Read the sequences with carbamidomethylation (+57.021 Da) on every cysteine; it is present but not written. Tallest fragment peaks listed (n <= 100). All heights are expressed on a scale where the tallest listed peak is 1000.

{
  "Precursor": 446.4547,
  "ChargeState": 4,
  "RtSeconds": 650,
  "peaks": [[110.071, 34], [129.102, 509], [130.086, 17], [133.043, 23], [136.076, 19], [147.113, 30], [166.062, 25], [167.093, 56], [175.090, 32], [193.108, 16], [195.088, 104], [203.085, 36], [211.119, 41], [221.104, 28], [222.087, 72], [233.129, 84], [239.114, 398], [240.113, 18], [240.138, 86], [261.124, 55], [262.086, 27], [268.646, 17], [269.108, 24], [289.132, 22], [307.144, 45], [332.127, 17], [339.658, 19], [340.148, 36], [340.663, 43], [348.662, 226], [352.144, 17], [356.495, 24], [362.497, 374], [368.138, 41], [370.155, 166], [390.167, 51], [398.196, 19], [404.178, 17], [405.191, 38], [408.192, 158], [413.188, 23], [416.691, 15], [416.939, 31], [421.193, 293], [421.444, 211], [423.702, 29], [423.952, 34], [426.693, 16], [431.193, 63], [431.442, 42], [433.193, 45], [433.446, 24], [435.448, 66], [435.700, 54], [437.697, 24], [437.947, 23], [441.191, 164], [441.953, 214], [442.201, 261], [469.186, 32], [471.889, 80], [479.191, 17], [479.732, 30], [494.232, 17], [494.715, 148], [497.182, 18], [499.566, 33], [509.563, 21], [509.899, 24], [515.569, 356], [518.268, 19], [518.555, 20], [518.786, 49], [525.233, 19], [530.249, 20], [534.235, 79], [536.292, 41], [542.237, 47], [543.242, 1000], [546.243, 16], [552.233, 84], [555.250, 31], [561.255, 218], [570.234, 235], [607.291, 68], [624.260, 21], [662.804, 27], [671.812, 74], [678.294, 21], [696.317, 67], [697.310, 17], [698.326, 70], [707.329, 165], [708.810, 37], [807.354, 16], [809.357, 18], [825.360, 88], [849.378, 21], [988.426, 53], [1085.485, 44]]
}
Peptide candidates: {"THMAEKPYECKTCK": "confident"}
Chemical formula: C74H119N21O24S3 | Theoretical neutral mass: 1781.7899 Da | Precursor error: -0.1 ppm | Bonds covered: 13 of 13 | Observed mass: 1781.790 Da
Fragment matches: 543.242 = y8²⁺, 129.102 = y1-H2O, 239.114 = b2, 362.497 = y8³⁺, 515.569 = y12³⁺, 421.193 = y13⁴⁺, 442.201 = precursor-NH3⁴⁺, 570.234 = b5, 348.662 = y5²⁺, 561.255 = y13³⁺, 441.953 = precursor-H2O⁴⁺, 421.444 = y13⁴⁺ M+1, 370.155 = b3, 707.329 = y11²⁺, 441.191 = b4, 408.192 = y3, 494.715 = y7²⁺, 825.360 = y6, 233.129 = internal-PY-CO, 471.889 = y11³⁺, 534.235 = y8-H2O²⁺, 671.812 = y10²⁺, 698.326 = b6, 607.291 = y9²⁺, 696.317 = y5, 261.124 = internal-PY, 988.426 = y7, 390.167 = internal-PYE, 542.237 = a5, 307.144 = y2, 1085.485 = y8, 340.663 = b6-H2O²⁺, 211.119 = a2, 536.292 = y4, 405.191 = y9³⁺, 340.148 = y5-NH3²⁺, 203.085 = internal-MA, 110.071 = imm H, 469.186 = internal-HMAE, 175.090 = internal-MA-CO, 147.113 = y1, 221.104 = b2-H2O, 662.804 = y10-H2O²⁺, 262.086 = internal-TC, 269.108 = internal-HM, 413.188 = y6²⁺, 133.043 = imm C(cam), 289.132 = y2-H2O, 678.294 = internal-PYECK, 624.260 = b10²⁺, 136.076 = imm Y, 398.196 = b7²⁺, 339.658 = y5-H2O²⁺, 130.086 = y1-NH3, 404.178 = y6-H2O²⁺, 352.144 = b3-H2O, 332.127 = internal-MAE, 268.646 = y4²⁺, 807.354 = y6-H2O

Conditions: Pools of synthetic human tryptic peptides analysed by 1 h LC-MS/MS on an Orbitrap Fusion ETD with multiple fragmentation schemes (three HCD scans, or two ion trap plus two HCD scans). The method of fragmentation was HCD. Origin: chemical peptide synthesis.